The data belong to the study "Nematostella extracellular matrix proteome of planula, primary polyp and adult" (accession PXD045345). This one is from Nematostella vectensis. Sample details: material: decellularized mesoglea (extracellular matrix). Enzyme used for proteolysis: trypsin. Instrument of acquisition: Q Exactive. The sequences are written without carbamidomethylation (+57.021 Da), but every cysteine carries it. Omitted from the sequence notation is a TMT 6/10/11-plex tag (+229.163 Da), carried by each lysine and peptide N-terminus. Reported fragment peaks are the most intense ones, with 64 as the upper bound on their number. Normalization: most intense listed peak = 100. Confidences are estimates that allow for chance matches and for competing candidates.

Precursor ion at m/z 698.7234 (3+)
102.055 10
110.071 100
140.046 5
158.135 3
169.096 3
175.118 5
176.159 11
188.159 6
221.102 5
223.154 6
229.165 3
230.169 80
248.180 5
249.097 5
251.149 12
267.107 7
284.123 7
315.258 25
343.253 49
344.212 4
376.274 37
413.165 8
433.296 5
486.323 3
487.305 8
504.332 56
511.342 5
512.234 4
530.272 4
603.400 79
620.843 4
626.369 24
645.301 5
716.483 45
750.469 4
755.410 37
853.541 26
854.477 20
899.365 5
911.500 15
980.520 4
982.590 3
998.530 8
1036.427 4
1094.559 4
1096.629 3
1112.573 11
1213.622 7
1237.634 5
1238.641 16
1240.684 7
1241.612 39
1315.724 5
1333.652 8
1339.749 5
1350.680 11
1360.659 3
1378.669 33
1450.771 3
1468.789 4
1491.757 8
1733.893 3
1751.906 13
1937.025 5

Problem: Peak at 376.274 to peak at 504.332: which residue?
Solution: The two peaks differ by 128.058; this matches glutamine (Q), residue mass 128.059.

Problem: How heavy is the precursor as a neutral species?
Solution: 2093.148 Da, i.e. (m/z − 1.00728) × 3.

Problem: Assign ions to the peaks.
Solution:
imm. H	110.071
cleaved tag	230.169
y3	603.400
y2	504.332
b1	343.253
y4	716.483
b10	1241.612
y1	376.274
b5	755.410
b11	1378.669
y5	853.541
a1	315.258
b4	626.369
b6	854.477
b7	911.500
y14	1751.906
internal-HL	251.149
a11	1350.680
b9	1112.573
imm. E	102.055
y2-NH3	487.305
b12	1491.757
internal-PADE	413.165
b8	998.530
internal-EH	267.107
internal-PAD	284.123
a10	1213.622
y9	1240.684
internal-HL-CO	223.154
b3	511.342
internal-EH-H2O	249.097
y10	1339.749
b8-H2O	980.520
y9^2+	620.843
internal-PADEV	512.234
b9-H2O	1094.559
y11	1468.789
y2-H2O	486.323
b11-H2O	1360.659
y7	1096.629
y14-H2O	1733.893
y11-H2O	1450.771
internal-PA	169.096
y6	982.590

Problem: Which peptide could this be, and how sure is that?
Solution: LPADEVGSNEHLVQK
Estimated probability: 0.99

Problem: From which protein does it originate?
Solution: Uncharacterized protein (NEMVEDRAFT_v1g222046, A7T431), residues 151 to 165.

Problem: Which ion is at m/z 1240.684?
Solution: For m/z 1240.684, the assignment is y9: the last 9 residues (GSNEHLVQK), charge 1+.

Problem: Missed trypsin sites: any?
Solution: None were missed.